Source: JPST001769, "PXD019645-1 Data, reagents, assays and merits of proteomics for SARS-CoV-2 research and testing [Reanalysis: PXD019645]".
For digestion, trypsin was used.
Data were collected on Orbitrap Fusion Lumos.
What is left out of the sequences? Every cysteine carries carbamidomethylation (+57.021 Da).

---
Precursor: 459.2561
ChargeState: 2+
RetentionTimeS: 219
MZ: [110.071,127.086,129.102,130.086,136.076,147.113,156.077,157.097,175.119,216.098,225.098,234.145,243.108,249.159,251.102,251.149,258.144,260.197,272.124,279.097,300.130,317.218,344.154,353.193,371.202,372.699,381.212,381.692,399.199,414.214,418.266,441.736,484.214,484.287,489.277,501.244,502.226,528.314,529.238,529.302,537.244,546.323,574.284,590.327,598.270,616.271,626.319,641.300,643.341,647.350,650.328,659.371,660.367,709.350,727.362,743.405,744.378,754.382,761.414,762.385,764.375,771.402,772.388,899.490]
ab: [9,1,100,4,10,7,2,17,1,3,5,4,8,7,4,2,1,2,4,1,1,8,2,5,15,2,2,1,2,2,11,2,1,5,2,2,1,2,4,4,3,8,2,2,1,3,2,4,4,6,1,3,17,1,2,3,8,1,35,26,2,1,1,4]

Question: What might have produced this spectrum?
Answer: GVTNQTGLK
Probability: 99%
Could also be: -

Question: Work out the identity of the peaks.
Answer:
a2: 129.102
y7: 761.414
b2: 157.097
y6: 660.367
y4: 418.266
y3: 317.218
int. NQ: 243.108
y5: 546.323
y1: 147.113
y6-NH3: 643.341
y5-NH3: 529.302
y1-NH3: 130.086
int. TN: 216.098
y7-H2O: 743.405
y5-H2O: 528.314
int. TNQ: 344.154
y7-NH3++: 372.699
y7++: 381.212
y2: 260.197
b3: 258.144
b8: 771.402

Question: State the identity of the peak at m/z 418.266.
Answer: Ion y4 is the peak at m/z 418.266: the last 4 residues (TGLK), charge 1+.

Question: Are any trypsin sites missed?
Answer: No missed sites.